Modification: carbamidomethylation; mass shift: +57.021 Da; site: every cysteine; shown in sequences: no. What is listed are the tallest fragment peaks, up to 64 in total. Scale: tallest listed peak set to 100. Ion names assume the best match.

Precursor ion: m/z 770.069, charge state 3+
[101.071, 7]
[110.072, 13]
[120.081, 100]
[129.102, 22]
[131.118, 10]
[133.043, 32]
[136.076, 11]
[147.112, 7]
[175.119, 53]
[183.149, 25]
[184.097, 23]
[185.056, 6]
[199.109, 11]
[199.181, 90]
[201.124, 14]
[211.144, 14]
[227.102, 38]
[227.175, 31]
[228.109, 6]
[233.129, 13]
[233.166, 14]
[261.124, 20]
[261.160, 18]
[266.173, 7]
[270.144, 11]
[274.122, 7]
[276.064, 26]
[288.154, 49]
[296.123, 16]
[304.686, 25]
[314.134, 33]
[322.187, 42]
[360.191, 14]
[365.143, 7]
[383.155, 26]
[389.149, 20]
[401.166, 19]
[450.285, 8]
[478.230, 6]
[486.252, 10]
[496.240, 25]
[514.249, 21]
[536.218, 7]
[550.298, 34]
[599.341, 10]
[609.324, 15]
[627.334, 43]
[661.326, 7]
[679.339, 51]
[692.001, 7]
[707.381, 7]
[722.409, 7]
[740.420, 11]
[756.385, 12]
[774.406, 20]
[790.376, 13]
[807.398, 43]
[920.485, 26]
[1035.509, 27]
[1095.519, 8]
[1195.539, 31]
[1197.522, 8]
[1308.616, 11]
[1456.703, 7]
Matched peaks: 120.081 = imm(F); 199.181 = a2+; 175.119 = y1+; 679.339 = y4+; 288.154 = internal SSI; 627.334 = b6+; 807.398 = y5+; 322.187 = y2+; 227.102 = internal PE; 550.298 = y3+; 314.134 = internal PES; 133.043 = imm(C(cam)); 227.175 = b2+; 1195.539 = y8+; 1035.509 = y7+; 276.064 = internal CD; 920.485 = y6+; 183.149 = internal LP-CO; 514.249 = internal PESSI; 389.149 = internal LCD; 401.166 = internal PESS; 261.160 = internal LF; 296.123 = internal PES-H2O; 609.324 = b6-H2O+; 233.166 = internal LF-CO; 201.124 = internal SI; 211.144 = internal LP; 790.376 = y5-NH3+; 1308.616 = y9+; 270.144 = internal SSI-H2O; 199.109 = internal PE-CO; 740.420 = b7+; 599.341 = a6+; 661.326 = y4-H2O+; 536.218 = internal FLCD; 722.409 = b7-H2O+; 274.122 = internal LC; 101.071 = imm(Q)
Candidate: ILPESSILFLCDLQEK[+100.0160]FR
ID confidence: high
PTMs: succinylation on K16; Elemental formula: C105H166N24O32S; Calculated monoisotopic mass: 2307.1821 Da; Bonds covered: 12 of 17; Protein match: Isochorismatase domain-containing protein 2A (Isoc2a, P85094); Protein positions: 11-28; Taxon: Mus musculus; Measured neutral mass: 2307.185 Da; Residues the ladder does not order: P3-S6, L8-F9

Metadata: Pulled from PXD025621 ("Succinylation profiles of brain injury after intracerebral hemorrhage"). The specimen is from Mus musculus. Sample details: strain: C57BL/6; material: brain tissue; treatment: sham (saline injection); time: 3 days after surgery; extract: succinyllysine-enriched peptides. Digestion protease: trypsin. Data were collected with HCD fragmentation on Q Exactive HF.